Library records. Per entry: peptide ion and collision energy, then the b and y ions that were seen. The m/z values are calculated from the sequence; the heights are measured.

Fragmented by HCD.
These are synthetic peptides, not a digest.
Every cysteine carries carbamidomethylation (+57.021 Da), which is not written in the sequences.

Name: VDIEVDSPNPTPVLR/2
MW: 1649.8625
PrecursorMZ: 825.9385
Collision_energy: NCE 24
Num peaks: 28
175.119 10 y1+
215.103 6 b2+
288.203 7 y2+
328.187 15 b3+
447.264 4 y8++
457.229 48 b4+
484.324 31 y4+
490.780 2 y9++
556.298 28 b5+
585.372 4 y5+
597.828 6 y11++
662.349 7 y12++
671.325 20 b6+
682.425 29 y6+
718.891 14 y13++
758.357 22 b7+
776.404 2 y14++
796.468 6 y7+
893.520 100 y8+
969.452 8 b9+
980.552 43 y9+
1095.579 87 y10+
1167.553 10 b11+
1194.648 34 y11+
1323.690 17 y12+
1363.674 2 b13+
1436.774 2 y13+
1476.758 3 b14+

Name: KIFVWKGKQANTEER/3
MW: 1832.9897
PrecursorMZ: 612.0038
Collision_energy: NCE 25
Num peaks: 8
242.186 7 b2+
304.162 13 y2+
673.844 27 y11++
723.378 20 y12++
765.925 7 b13++
796.913 100 y13++
847.390 7 y7+
853.455 47 y14++

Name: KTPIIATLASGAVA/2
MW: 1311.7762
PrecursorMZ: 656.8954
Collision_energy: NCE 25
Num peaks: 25
189.123 70 y2+
230.150 5 b2+
260.160 2 y3+
317.182 2 y4+
404.214 5 y5+
419.773 3 b8++
440.287 8 b4+
455.292 9 b9++
475.251 4 y6+
498.808 6 b10++
527.319 28 b11++
553.371 13 b5+
562.837 65 b12++
588.335 4 y7+
612.372 19 b13++
624.408 7 b6+
689.383 2 y8+
725.456 5 b7+
760.420 4 y9+
838.540 10 b8+
909.577 16 b9+
996.609 10 b10+
1053.630 18 b11+
1083.641 2 y12+
1124.667 100 b12+

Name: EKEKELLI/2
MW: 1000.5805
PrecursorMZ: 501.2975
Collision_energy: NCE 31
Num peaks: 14
132.102 100 y1+
245.186 47 y2+
258.145 14 b2+
379.208 7 b6++
387.187 14 b3+
435.750 16 b7++
436.776 17 y7++
515.282 6 b4+
615.408 8 y5+
644.325 14 b5+
744.450 27 y6+
757.409 44 b6+
870.493 49 b7+
872.545 13 y7+

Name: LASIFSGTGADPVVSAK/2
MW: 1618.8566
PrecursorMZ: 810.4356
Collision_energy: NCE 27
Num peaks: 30
147.113 7 y1+
185.128 24 b2+
218.150 7 y2+
272.160 62 b3+
305.182 43 y3+
385.245 17 b4+
404.250 19 y4+
532.313 9 b5+
544.783 2 y12++
600.372 86 y6+
618.317 13 y13++
619.345 4 b6+
674.859 3 y14++
676.366 2 b7+
715.398 18 y7+
718.375 3 y15++
777.414 3 b8+
786.436 15 y8+
834.436 1 b9+
843.457 54 y9+
905.473 3 b10+
944.505 28 y10+
1001.526 68 y11+
1020.500 5 b11+
1088.558 100 y12+
1216.621 2 b13+
1235.627 87 y13+
1315.689 2 b14+
1348.711 5 y14+
1435.743 5 y15+

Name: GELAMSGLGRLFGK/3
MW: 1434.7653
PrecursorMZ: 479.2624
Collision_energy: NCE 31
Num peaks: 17
147.113 19 y1+
187.071 59 b2+
204.134 17 y2+
300.155 19 b3+
351.203 8 y3+
371.193 2 b4+
395.750 2 y7++
424.261 14 y8++
467.777 64 y9++
533.297 93 y10++
568.816 100 y11++
625.358 54 y12++
677.409 25 y6+
790.493 7 y7+
847.515 32 y8+
934.547 71 y9+
1065.587 14 y10+